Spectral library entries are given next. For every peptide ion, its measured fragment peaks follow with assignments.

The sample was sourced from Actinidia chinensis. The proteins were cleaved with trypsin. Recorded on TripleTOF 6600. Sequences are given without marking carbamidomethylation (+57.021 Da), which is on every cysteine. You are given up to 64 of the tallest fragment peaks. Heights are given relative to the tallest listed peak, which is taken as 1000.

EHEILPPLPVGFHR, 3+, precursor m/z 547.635
[
120.081  113 "immonium F"
129.101  38
130.062  25
136.076  50
169.136  44
175.117  44 "y1"
191.119  32
201.107  38
214.635  69
219.112  75
226.120  25
232.140  31
267.107  32 "b2"
312.183  25 "y2"
331.207  50
377.122  25
396.152  25 "b3"
411.235  31
428.261  667
460.939  25
491.229  38 "b4-H2O"
509.231  57 "b4"
510.800  13
516.269  164 "y4"
537.619  38
541.964  38 "prec-NH3^3"
604.314  44 "b5-H2O"
615.337  50 "y5"
622.319  262 "b5"
638.402  31
703.350  39
712.388  1000 "y6"
719.375  206 "b6"
729.890  63
784.361  19
816.420  31 "b7"
821.427  14
825.466  19 "y7"
872.820  19
903.976  13
922.523  13 "y8"
923.542  13
929.513  127 "b8"
940.257  13
966.536  13
1019.589  60 "y9"
1078.400  13
1120.526  13
1235.511  19
1380.603  38
1415.734  25
1533.495  132
1551.513  97
1640.845  19
]
Assignment confidence: firm

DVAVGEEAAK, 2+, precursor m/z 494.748
[
136.076  57
142.083  19
143.117  33 "int(VA-CO)"
147.116  14
169.096  24
171.112  33 "int(VA)"
187.108  475 "a2"
215.103  418 "b2"
218.153  19 "y2"
235.144  81
263.140  71
286.141  232 "b3"
289.196  19
318.791  47
330.792  33
363.683  43
385.211  24 "b4"
387.705  38 "y8^2"
430.717  24
435.721  19
442.248  33
448.683  25
448.758  24
476.722  76
484.224  38
485.749  24 "prec-H2O^2"
547.278  28 "y5"
571.275  14 "b6"
598.391  14
604.293  642 "y6"
613.272  66
703.363  322 "y7"
726.355  189
774.400  1000 "y8"
818.440  28
883.456  19
]
Assignment confidence: firm